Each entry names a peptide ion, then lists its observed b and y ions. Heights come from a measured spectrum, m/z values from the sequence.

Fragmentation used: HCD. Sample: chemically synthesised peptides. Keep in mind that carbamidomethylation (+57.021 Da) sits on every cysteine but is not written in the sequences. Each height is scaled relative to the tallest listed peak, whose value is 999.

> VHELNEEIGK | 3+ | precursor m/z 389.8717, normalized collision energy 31
147.113	466	y1
159.113	41	y3^2
204.134	999	y2
223.634	5	y4^2
237.135	420	b2
288.155	9	y5^2
297.156	25	b5^2
317.218	599	y3
345.177	44	y6^2
361.677	33	b6^2
366.177	467	b3
446.261	244	y4
466.240	3	y8^2
479.261	203	b4
511.251	1	b9^2
534.770	7	y9^2
575.304	154	y5
593.304	168	b5
689.346	21	y6
722.347	150	b6
851.389	36	b7

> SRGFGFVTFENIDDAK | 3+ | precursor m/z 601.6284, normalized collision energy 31
147.113	361	y1
167.092	44	y3^2
218.150	456	y2
253.130	44	b5^2
333.177	133	y3
376.198	69	b7^2
426.722	137	b8^2
448.204	549	y4
500.256	58	b9^2
505.252	152	b5
561.288	241	y5
576.283	5	y10^2
652.320	999	b6
675.331	556	y6
751.389	604	b7
793.368	48	b14^2
804.373	554	y7
852.436	223	b8
858.423	36	y15^2
951.442	332	y8
999.505	57	b9
1052.490	302	y9
1151.558	19	y10
1242.590	36	b11
1298.626	4	y11

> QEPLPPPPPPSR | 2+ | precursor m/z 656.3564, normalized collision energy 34
175.119	88	y1
258.108	172	b2
325.685	266	y6^2
355.161	133	b3
374.211	284	y7^2
422.737	792	y8^2
456.257	44	y4
468.245	43	b4
553.309	93	y5
650.362	311	y6
747.415	309	y7
844.468	999	y8
957.552	21	y9
1054.604	316	y10

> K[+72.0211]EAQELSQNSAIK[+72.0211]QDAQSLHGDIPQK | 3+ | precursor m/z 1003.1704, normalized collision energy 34
147.113	152	y1
275.171	56	y2
330.166	536	b2
372.224	999	y3
386.198	65	b6^2
401.203	410	b3
485.308	287	y4
529.262	163	b4
600.335	52	y5
657.357	213	y6
658.304	143	b5
771.388	60	b6
794.416	275	y7
818.918	80	y14^2
907.500	66	y8
994.532	155	y9
1011.516	88	y18^2
1119.062	100	y20^2
1122.590	74	y10
1308.654	60	y12
1436.713	154	y13
1636.829	220	y14

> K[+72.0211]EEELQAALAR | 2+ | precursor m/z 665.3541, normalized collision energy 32
175.119	166	y1
246.156	161	y2
330.166	565	b2
351.171	1	b5^2
359.240	178	y3
371.732	7	y7^2
430.277	238	y4
450.719	3	b7^2
459.209	297	b3
500.775	4	y9^2
501.314	382	y5
542.780	1	b9^2
565.296	2	y10^2
578.298	2	b10^2
588.251	140	b4
629.373	510	y6
701.335	43	b5
742.457	374	y7
829.394	22	b6
871.500	402	y8
900.431	3	b7
971.468	7	b8
1000.542	999	y9
1084.552	4	b9
1129.585	323	y10
1155.589	5	b10

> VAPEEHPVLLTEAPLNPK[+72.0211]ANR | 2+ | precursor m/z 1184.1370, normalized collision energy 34
171.113	34	b2
175.119	187	y1
268.166	21	b3
289.162	45	y2
360.199	64	y3
397.208	26	b4
526.251	78	b5
560.315	17	y4
657.368	154	y5
663.310	318	b6
760.362	60	b7
771.411	51	y6
859.431	61	b8
921.515	16	y16^2
972.515	59	b9
981.548	148	y8
1052.585	100	y9
1085.599	38	b10
1181.627	29	y10
1186.647	999	b11
1282.675	64	y11
1395.759	28	y12
1607.911	13	y14
1704.964	21	y15

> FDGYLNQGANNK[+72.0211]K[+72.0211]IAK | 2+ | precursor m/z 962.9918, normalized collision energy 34
147.113	407	y1
218.150	499	y2
263.103	504	b2
320.124	929	b3
331.234	275	y3
483.187	145	b4
531.350	397	y4
731.466	249	y5
959.552	339	y7
1030.589	274	y8
1087.611	999	y9
1215.669	229	y10
1329.712	537	y11
1442.796	191	y12

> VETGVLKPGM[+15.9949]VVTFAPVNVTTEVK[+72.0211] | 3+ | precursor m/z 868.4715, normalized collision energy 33
110.071	135	y1^2
229.118	465	b2
330.166	94	b3
387.187	86	b4
441.258	25	b9^2
447.245	44	y3
486.256	120	b5
529.790	154	y9^2
548.293	73	y4
565.309	44	y10^2
599.340	84	b6
649.340	282	y5
727.435	35	b7
748.409	87	y6
862.452	245	y7
871.482	35	b17^2
961.520	119	y8
1028.544	89	b10
1028.561	89	b20^2
1058.573	999	y9
1059.579	410	y19^2
1127.613	117	b11
1129.610	295	y10
1226.681	55	b12
1276.678	558	y11
1377.726	278	y12
1476.794	346	y13
1545.834	36	b15
1876.973	48	y17

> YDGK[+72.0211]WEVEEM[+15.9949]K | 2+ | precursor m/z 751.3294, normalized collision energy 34
147.113	380	y1
279.098	668	b2
294.148	604	y2
423.191	213	y3
536.235	181	b4
552.233	482	y4
651.302	466	y5
780.344	526	y6
966.424	999	y7
1223.561	209	y9